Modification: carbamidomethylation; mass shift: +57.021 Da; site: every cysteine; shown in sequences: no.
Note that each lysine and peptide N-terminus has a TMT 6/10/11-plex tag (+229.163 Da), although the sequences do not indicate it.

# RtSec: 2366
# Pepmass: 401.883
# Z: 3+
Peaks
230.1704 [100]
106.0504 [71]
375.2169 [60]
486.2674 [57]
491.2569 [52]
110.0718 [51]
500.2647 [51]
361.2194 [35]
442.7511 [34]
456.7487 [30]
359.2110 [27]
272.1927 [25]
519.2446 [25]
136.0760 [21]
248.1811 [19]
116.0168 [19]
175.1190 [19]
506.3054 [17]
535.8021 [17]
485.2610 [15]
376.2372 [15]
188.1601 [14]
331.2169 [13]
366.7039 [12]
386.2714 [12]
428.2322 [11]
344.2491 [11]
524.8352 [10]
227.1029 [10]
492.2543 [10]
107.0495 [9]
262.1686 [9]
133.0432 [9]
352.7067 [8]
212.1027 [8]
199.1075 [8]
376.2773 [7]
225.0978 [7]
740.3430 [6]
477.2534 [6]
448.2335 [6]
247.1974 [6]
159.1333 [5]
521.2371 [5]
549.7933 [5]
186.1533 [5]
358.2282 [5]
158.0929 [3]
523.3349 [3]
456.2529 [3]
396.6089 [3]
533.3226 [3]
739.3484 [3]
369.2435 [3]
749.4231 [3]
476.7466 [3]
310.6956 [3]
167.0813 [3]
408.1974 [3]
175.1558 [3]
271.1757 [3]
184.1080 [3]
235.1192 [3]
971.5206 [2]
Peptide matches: {"RHPEYSVS": "secure"}
Mods: only the fixed ones | Monoisotopic mass: 1202.6247 Da | Explained intensity: 49% | Protein: Albumin (ALB, P49064) | Protein positions: 361-368 | Taxon: Felis catus | Observed mass: 1202.627 Da | Cleavage: one end was not made by the enzyme | Residues whose order the peaks leave open: none
Assigned peaks: 106.0504 -> y1 | 386.2714 -> b1 | 523.3349 -> b2 | 262.1686 -> b2(2+) | 310.6956 -> b3(2+) | 749.4231 -> b4 | 375.2169 -> b4(2+) | 456.7487 -> b5(2+) | 500.2647 -> b6(2+) | 549.7933 -> b7(2+) | 506.3054 -> b2-NH3 | 366.7039 -> b4-NH3(2+) | 448.2335 -> b5-NH3(2+) | 491.2569 -> b6-H2O(2+) | 110.0718 -> H immonium | 136.0760 -> Y immonium | 230.1704 -> cleaved tag

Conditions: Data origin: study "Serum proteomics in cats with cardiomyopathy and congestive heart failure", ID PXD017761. organism=Felis catus. Sample conditions: material: serum. The protease here was trypsin. These spectra were measured on Q Exactive.